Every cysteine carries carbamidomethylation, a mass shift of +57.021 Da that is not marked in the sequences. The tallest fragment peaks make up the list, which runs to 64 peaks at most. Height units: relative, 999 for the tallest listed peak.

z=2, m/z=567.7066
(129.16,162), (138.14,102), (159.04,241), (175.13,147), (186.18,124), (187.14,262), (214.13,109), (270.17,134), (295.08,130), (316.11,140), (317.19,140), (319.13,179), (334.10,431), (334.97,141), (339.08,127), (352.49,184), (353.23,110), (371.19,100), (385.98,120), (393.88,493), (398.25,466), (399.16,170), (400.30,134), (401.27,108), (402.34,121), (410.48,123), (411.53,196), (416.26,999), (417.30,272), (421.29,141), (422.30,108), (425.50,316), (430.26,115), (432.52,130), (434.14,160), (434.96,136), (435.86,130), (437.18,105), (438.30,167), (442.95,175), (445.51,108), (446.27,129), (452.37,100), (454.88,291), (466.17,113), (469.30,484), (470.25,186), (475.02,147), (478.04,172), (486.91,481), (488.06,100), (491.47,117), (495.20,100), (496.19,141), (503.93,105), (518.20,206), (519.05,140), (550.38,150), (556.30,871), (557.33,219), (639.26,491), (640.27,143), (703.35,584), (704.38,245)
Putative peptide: DAM(ox)M(ox)S(ph)APGSR (probable, 90%) / DAM(ox)M(ox)SAPGS(ph)R (unlikely, 5%)
The peaks do not settle the modification site.
Mods: oxidation on M3, oxidation on M4 and phosphorylation on S5 | Formula: C39H68N13O20PS2 | Explained intensity: 37% | Bonds covered: 5 of 9 | Protein: ATP-dependent RNA helicase DED1 (DED1, P06634) | Position in protein: 531-540 | Measured neutral mass: 1133.399 Da | Order not fixed by the main ion series: D1-A2, M4-A6, G8-S9
Peak assignments (top candidate):
  159.04 a_2
  175.13 y_1
  187.14 b_2
  316.11 b_3-H2O
  319.13 y_3
  334.10 b_3
  398.25 y_4-H2O
  416.26 y_4
  417.30 y_4 13C
  556.30 y_6-H3PO4
  557.33 y_6-H3PO4 13C
  703.35 y_7-H3PO4
  704.38 y_7-H3PO4 13C

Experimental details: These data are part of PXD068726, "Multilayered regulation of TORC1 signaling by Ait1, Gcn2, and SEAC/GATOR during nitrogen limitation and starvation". The material is from Saccharomyces cerevisiae. Digestion was done with trypsin. Mass spectrometer used: Orbitrap Fusion Lumos. Low-resolution MS/MS; allow 0.5 m/z on fragment masses.